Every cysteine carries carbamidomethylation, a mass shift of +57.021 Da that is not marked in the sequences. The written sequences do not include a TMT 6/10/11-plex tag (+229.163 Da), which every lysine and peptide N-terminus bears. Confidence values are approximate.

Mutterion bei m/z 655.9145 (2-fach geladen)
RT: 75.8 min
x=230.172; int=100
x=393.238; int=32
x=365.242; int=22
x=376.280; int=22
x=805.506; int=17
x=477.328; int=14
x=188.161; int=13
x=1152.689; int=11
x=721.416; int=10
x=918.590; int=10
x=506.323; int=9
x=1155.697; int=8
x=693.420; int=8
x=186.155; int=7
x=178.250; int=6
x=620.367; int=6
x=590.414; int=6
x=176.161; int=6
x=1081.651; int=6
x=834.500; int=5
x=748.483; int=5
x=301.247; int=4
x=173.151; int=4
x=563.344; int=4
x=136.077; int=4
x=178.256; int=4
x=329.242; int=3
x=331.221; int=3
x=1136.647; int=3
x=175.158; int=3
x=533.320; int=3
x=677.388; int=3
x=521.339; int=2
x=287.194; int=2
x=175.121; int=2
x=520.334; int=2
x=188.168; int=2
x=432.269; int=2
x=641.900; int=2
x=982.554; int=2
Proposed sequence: YIGGTITK, 99%
Modified residues: only the fixed ones
Molecular formula: C55[13C]8H105N11[15N]2O16
Monoisotopic mass: 1309.8011 Da
Precursor error: +10.1 ppm
Matched intensity: 72%
Cleavages seen: 7 of 7
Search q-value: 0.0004
From protein: FAD-dependent pyridine nucleotide-disulphide oxidoreductase (Dhaf_1505, B8FP32)
Residues: 49-56
Marked peaks:
| m/z | ion |
|---|---|
| 136.077 | imm Y |
| 230.172 | whole tag |
| 365.242 | a1 |
| 376.280 | y1 |
| 393.238 | b1 |
| 477.328 | y2 |
| 506.323 | b2 |
| 563.344 | b3 |
| 590.414 | y3 |
| 620.367 | b4 |
| 693.420 | a5 |
| 721.416 | b5 |
| 748.483 | y5 |
| 805.506 | y6 |
| 834.500 | b6 |
| 918.590 | y7 |

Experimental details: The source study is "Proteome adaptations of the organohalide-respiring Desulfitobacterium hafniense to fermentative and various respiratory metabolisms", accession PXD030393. The sample comes from Desulfitobacterium hafniense DCB-2. Conditions of this sample: strain: DCB-2; material: cells; extract: OFF-Gel peptide fraction; fraction: 12. The sample was digested using trypsin. MS/MS on Orbitrap Fusion Lumos, fragmentation by HCD.